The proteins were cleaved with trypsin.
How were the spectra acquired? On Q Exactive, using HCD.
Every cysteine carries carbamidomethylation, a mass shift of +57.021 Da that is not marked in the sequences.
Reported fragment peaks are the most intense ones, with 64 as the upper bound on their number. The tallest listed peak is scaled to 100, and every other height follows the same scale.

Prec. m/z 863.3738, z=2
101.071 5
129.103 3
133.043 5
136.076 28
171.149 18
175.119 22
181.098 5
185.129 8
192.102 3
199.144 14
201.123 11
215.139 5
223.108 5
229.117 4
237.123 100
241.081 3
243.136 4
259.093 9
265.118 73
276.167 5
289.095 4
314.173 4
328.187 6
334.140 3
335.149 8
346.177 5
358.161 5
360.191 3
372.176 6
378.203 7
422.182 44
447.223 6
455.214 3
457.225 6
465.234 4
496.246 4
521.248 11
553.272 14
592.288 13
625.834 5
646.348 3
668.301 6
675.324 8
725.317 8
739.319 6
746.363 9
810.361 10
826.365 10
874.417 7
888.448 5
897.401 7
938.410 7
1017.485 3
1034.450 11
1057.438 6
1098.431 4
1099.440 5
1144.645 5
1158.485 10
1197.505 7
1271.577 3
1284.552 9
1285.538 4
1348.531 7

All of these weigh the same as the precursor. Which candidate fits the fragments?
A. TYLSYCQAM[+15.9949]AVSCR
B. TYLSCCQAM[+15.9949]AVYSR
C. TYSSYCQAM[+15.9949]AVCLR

A (TYLSYCQAM[+15.9949]AVSCR).

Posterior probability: 99%
Peaks accounted for:
* 175.119 = y1
* 335.149 = y2
* 422.182 = y3
* 521.248 = y4
* 592.288 = y5
* 739.319 = y6
* 810.361 = y7
* 938.410 = y8
* 1098.431 = y9
* 1348.531 = y11
* 265.118 = b2
* 378.203 = b3
* 465.234 = b4
* 675.324 = y6-CH4SO
* 746.363 = y7-CH4SO
* 874.417 = y8-CH4SO
* 1034.450 = y9-CH4SO
* 1197.505 = y10-CH4SO
* 1284.552 = y11-CH4SO
* 360.191 = b3-H2O
* 447.223 = b4-H2O
* 237.123 = a2
* 201.123 = internal LS
* 289.095 = internal CQ
* 101.071 = Imm-Q
* 133.043 = Imm-C(cam)
* 136.076 = Imm-Y
* 1099.440 = y9 M+1